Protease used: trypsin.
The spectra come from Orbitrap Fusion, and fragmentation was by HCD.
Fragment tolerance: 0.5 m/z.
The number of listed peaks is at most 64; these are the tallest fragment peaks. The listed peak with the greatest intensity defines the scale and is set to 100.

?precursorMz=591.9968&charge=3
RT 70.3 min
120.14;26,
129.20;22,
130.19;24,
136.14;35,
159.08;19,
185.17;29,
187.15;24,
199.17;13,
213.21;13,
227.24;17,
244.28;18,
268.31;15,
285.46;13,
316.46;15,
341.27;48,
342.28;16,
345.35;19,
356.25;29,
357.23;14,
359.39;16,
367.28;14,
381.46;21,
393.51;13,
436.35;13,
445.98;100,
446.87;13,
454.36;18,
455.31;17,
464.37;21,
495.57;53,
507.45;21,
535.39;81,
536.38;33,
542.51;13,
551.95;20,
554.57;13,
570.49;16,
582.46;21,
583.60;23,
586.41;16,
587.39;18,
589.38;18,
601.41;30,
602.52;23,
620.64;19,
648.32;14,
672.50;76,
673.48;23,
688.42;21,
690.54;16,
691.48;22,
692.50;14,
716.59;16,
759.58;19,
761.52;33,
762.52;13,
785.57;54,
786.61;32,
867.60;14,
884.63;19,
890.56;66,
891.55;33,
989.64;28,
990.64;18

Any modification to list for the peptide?
No, none to report.

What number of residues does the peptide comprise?
Residue count: 16.

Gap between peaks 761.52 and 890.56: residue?
The gap is 129.04, which matches glutamate (E), residue mass 129.04.

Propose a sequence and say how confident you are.
1) RHGLAPEEVLAFIHGK (prob. 0.99)

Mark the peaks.
341.27 [y3]; 454.36 [y4]; 601.41 [y5]; 672.50 [y6]; 785.57 [y7]; 393.51 [y7^2]; 884.63 [y8]; 620.64 [y11^2]; 464.37 [b4]; 535.39 [b5]; 268.31 [b5^2]; 761.52 [b7]; 381.46 [b7^2]; 890.56 [b8]; 445.98 [b8^2]; 989.64 [b9]; 495.57 [b9^2]; 551.95 [b10^2]; 587.39 [b11^2]; 130.19 [y1-17]; 187.15 [y2-17]; 867.60 [y8-17]; 129.20 [a1 or y1-18]; 436.35 [y4-18 or a4]; 507.45 [y9^2 or a5]; 586.41 [precursor-18^3]; 120.14 [imm F]; 536.38 [b5 iso1]; 673.48 [y6 iso1]; 762.52 [b7 iso1]; 786.61 [y7 iso1]; 891.55 [b8 iso1]; 990.64 [b9 iso1]